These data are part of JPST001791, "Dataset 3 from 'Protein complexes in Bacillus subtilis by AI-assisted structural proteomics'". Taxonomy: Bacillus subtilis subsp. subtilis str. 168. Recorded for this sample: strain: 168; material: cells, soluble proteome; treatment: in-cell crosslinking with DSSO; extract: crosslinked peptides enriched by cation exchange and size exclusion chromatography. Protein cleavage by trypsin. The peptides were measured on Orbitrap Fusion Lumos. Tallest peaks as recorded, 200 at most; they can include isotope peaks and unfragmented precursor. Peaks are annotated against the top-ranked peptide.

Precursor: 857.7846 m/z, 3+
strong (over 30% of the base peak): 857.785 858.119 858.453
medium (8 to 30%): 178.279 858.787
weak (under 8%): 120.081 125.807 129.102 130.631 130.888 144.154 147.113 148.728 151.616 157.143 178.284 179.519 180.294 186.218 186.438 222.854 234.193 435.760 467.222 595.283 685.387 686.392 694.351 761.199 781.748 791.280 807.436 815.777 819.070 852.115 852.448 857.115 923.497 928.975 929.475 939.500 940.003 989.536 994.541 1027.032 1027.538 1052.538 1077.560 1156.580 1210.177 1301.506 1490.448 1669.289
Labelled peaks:
ion	m/z
y1	147.11
y6	685.39
y8	923.50
y9	1052.54
y17^2	939.50
y21^3	781.75
b4	467.22
b5	595.28
b6	694.35
b7	807.44
b21^2	1156.58
y1-H2O	129.10
p-NH3^3	852.12
p^3	857.79
p-NH3^3 iso1	852.45
p^3 iso1	858.12
p^3 iso2	858.45
p^3 iso3	858.79
y17^2 iso1	940.00
Assignment: LDTHQVIEASAQIIEHTPEAQLK 0.90
Mods: none
Chemical formula: C112H183N31O38
Matched intensity: 76%
Backbone bonds with an ion: 10 of 22